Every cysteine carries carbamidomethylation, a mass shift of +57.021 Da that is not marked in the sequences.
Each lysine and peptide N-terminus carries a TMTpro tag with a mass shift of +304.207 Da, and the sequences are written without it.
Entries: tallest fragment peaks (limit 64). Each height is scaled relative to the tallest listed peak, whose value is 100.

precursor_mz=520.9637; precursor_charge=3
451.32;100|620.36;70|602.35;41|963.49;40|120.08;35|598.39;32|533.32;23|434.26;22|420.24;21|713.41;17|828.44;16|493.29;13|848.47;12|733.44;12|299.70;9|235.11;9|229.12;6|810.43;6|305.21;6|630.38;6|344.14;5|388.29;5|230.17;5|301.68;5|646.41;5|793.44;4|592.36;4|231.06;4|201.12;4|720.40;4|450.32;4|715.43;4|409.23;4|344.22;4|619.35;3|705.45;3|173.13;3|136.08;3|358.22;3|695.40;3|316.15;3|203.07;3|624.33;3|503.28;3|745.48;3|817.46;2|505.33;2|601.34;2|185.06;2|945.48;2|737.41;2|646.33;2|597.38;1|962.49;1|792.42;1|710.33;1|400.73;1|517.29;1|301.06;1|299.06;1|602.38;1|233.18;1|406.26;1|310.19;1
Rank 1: DLSLDDFK (high, 99%)
Chemical formula: C58[13C]14H115N11[15N]4O22
Monoisotopic mass: 1559.8692 Da
Share of listed intensity explained: 79%
Backbone bonds with an ion: 7 of 7
Protein's organism: Homo sapiens
Neutral mass: 1559.869 Da
Residues the ladder does not order: none
Fragment ions:
451.32;100 = y1|620.36;70 = b3|602.35;41 = b3-18|963.49;40 = b6|120.08;35 = imm(F)|598.39;32 = y2|533.32;23 = b2|434.26;22 = ?|420.24;21 = b1|713.41;17 = y3|828.44;16 = y4|493.29;13 = ?|848.47;12 = b5|733.44;12 = b4|299.70;9 = y2^2|235.11;9 = ?|229.12;6 = int LD|810.43;6 = y4-18|305.21;6 = cleaved tag|630.38;6 = ?|344.14;5 = int LDD|388.29;5 = ?|230.17;5 = ?|301.68;5 = ?|646.41;5 = ?|793.44;4 = ?|592.36;4 = a3|231.06;4 = int DD|201.12;4 = int LS|720.40;4 = ?|450.32;4 = ?|715.43;4 = b4-18|409.23;4 = ?|344.22;4 = ?|619.35;3 = ?|705.45;3 = a4|173.13;3 = int LS-28|136.08;3 = ?|358.22;3 = ?|695.40;3 = y3-18|316.15;3 = int SLD|203.07;3 = int DD-28|624.33;3 = ?|503.28;3 = ?|745.48;3 = ?|817.46;2 = ?|505.33;2 = a2|601.34;2 = ?|185.06;2 = ?|945.48;2 = b6-18|737.41;2 = ?|646.33;2 = ?|597.38;1 = ?|962.49;1 = ?|792.42;1 = ?|710.33;1 = ?|400.73;1 = ?|517.29;1 = ?|301.06;1 = ?|299.06;1 = ?|602.38;1 = ?|233.18;1 = ?|406.26;1 = ?|310.19;1 = ?

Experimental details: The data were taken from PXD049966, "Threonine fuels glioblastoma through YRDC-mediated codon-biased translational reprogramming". Source species: Homo sapiens. The study asks how threonine and the tRNA t6A-modifying enzyme YRDC support elevated translation in glioblastoma stem cells. Proteomes of patient-derived glioblastoma stem cells grown in control or threonine-altered medium were compared using multiplexed TMTpro labelling. Cell pellets lysed in NP-40 buffer with protease and phosphatase inhibitors; 50 µg protein trypsin-digested, TMTpro labelled, fractionated, and analysed on an Orbitrap Fusion Lumos with MS2 acquisition. The sample: strain: GSC456; material: glioblastoma stem cells; health: glioblastoma; fraction: 04. Proteins were cut into peptides with trypsin. Setup: Orbitrap Fusion Lumos, HCD.